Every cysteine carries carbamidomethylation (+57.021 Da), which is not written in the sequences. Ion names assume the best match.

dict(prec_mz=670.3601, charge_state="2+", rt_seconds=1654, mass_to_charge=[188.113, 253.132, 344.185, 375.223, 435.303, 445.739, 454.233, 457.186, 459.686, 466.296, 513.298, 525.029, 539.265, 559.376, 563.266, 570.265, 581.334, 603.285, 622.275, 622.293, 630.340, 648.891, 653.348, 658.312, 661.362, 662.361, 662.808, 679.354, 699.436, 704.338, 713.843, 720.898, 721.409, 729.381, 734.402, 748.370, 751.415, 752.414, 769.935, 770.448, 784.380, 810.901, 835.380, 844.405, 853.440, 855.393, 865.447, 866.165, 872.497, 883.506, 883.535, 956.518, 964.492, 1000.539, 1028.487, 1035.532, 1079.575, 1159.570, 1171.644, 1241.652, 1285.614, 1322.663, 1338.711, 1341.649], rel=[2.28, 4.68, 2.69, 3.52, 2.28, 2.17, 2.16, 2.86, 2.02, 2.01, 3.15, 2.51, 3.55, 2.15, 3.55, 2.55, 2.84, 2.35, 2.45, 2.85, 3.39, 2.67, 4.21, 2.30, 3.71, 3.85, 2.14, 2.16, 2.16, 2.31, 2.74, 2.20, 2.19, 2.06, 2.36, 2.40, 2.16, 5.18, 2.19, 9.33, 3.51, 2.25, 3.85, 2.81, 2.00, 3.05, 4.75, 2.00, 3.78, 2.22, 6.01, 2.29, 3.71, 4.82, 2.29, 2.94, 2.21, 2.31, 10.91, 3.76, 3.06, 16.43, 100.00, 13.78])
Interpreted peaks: no ion series assigned
Rank 1: unknown
Precursor neutral mass: 1338.706 Da

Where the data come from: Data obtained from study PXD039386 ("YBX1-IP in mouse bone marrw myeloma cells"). Derived from Mus musculus. Sample conditions: material: bone marrow myeloma cells; treatment: immunoprecipitation with anti-YBX1 antibody; extract: YBX1 immunoprecipitate, in-gel trypsin digest. The peptides result from digestion with trypsin. Instrument: Q Exactive HF (fragmentation by CID).